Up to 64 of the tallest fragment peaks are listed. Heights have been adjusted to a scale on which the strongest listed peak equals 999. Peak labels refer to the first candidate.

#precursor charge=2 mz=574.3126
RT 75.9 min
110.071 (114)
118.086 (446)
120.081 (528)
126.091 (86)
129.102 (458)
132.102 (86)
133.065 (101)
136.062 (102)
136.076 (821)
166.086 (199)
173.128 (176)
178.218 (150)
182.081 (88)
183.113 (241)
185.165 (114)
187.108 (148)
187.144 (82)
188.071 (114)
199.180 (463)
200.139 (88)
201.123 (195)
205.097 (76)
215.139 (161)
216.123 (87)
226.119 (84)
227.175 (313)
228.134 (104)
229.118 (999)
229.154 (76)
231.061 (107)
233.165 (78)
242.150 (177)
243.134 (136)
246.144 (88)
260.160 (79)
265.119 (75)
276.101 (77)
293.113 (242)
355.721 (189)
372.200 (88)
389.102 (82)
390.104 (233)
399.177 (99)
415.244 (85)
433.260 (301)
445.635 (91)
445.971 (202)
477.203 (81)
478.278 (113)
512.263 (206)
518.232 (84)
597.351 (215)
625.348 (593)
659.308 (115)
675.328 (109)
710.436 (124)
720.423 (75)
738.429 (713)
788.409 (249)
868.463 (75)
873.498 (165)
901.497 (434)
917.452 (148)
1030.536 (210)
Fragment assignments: y1 +V (118.086), b2 +LL (227.175), b4 +NH (478.278), b5 +F (625.348), b6 +L (738.429), b7 +Y (901.497), b8 +E (1030.536), y2-H2O (229.118), b6-H2O (720.423), a2 (199.180), a5 (597.351), a6 (710.436), a7 (873.498), internal LN-CO (200.139), internal LN (228.134), internal YE-CO (265.119), internal YE (293.113), internal NHF (399.177), internal LNHF (512.263), immonium H (110.071), immonium F (120.081), immonium Y (136.076)
Assignment: LLNHFLYEV 0.99
Elemental formula: C56H82N12O14
Theoretical neutral mass: 1146.6073 Da
Matched intensity: 56%
Bonds covered: 6 of 8
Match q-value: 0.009
Measured neutral mass: 1146.611 Da
Order taken from the database: N3-H4

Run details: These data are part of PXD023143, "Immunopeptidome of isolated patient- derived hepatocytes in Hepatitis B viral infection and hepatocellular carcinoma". Taxon: Homo sapiens. Conditions of this sample: extract: HLA-I bound peptides (immunoprecipitation). Protease: none. The fragmentation method was HCD, and the measurements were made on Orbitrap Fusion Lumos.